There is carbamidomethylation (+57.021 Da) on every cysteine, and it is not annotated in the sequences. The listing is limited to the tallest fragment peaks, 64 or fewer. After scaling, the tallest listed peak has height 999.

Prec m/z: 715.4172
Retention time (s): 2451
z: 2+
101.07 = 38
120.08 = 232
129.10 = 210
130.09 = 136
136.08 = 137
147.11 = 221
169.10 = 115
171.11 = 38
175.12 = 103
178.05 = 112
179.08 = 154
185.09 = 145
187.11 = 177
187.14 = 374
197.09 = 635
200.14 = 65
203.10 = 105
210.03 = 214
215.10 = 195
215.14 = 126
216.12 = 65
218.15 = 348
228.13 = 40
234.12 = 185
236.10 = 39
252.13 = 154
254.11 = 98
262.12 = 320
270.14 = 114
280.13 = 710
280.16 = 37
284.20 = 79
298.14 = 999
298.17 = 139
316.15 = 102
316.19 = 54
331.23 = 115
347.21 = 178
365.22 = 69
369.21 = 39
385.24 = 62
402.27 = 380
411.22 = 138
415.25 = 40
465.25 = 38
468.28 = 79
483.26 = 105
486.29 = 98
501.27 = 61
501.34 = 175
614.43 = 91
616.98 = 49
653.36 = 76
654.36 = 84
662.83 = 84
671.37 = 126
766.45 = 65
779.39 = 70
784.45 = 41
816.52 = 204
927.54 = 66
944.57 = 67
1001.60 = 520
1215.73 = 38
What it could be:
  [Acetyl]-ATTIGQTTLVAIAK, 0.99
Mods: acetylation on the N-terminus; Chemical formula: C63H112N16O21; Mass error: +0.7 ppm; Cleavages seen: 11 of 13; Protein: Nuclear pore membrane glycoprotein 210-like (NUP210L, Q5VU65); Measured neutral mass: 1428.820 Da
Peaks accounted for: 101.07 immonium Q | 129.10 y1-H2O | 130.09 y1-NH3 | 147.11 y1 | 171.11 int IG | 185.09 int TT-H2O | 187.11 a2 | 187.14 int TI-CO | 197.09 b2-H2O | 200.14 y2-H2O | 203.10 int TT | 215.10 b2 | 215.14 int TI | 218.15 y2 | 284.20 int LVA | 298.14 b3-H2O | 298.17 int TTI-H2O | 316.15 b3 | 316.19 int TTI | 331.23 y3 | 385.24 y4-NH3 | 402.27 y4 | 411.22 b4-H2O | 415.25 int TTLV | 501.34 y5 | 614.43 y6 | 816.52 y8 | 927.54 y9-NH3 | 944.57 y9 | 1001.60 y10 | 1215.73 y12

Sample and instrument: The sample was obtained from Homo sapiens. Sample details: material: ejaculated spermatozoa. Digestion protease: trypsin. MS/MS fragmentation: HCD.